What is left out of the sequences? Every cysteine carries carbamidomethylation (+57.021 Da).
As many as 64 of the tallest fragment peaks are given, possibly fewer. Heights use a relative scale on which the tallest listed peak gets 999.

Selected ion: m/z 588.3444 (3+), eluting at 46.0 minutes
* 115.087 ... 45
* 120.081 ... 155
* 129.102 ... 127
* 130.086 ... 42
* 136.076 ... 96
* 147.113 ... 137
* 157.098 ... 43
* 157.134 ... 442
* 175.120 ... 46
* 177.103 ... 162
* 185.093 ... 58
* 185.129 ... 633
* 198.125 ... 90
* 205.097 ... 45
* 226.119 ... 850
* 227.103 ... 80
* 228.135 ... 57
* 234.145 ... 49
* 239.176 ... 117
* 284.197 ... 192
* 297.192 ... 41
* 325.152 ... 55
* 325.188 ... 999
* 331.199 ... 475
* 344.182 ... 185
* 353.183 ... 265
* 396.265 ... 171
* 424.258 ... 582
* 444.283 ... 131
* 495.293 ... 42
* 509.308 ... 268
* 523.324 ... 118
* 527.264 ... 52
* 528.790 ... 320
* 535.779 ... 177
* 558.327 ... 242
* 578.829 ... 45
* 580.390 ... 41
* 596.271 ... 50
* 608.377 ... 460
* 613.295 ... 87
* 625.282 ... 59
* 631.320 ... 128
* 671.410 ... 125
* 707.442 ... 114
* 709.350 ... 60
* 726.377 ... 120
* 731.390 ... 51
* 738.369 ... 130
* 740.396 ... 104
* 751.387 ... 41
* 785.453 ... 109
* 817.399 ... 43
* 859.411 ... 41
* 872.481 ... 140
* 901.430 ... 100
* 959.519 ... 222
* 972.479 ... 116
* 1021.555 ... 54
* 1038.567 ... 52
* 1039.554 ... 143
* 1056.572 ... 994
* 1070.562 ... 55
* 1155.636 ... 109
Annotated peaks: 147.113 -> y1 +K; 234.145 -> y2 +S; 331.199 -> y3 +P; 444.283 -> y4 +L; 558.327 -> y5 +N; 671.410 -> y6 +L; 785.453 -> y7 +N; 872.481 -> y8 +S; 959.519 -> y9 +S; 1056.572 -> y10 +P; 528.790 -> y10 2+; 1155.636 -> y11 +V; 185.129 -> b2 +AL; 284.197 -> b3 +V; 509.308 -> b5 +PQ; 608.377 -> b6 +V; 707.442 -> b7 +V; 129.102 -> y1-H2O; 130.086 -> y1-NH3; 157.098 -> y3-H2O 2+; 1038.567 -> y10-H2O; 1039.554 -> y10-NH3; 157.134 -> a2; 185.093 -> internal PS; 198.125 -> internal PQ-CO; 226.119 -> internal PQ; 228.135 -> internal QV; 325.188 -> internal VPQ; 424.258 -> internal VPQV; 613.295 -> internal PSSNLN
Call: ALVPQVVPSSNLNLPSK [confident, 99%]
Chemical formula: C79H135N21O24
Theoretical neutral mass: 1761.9989 Da
Precursor mass error: +7.1 ppm
Species: Homo sapiens
Stretches of unproven order: A1-L2, P4-Q5

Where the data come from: The sample comes from Homo sapiens. Fragmentation was carried out by HCD.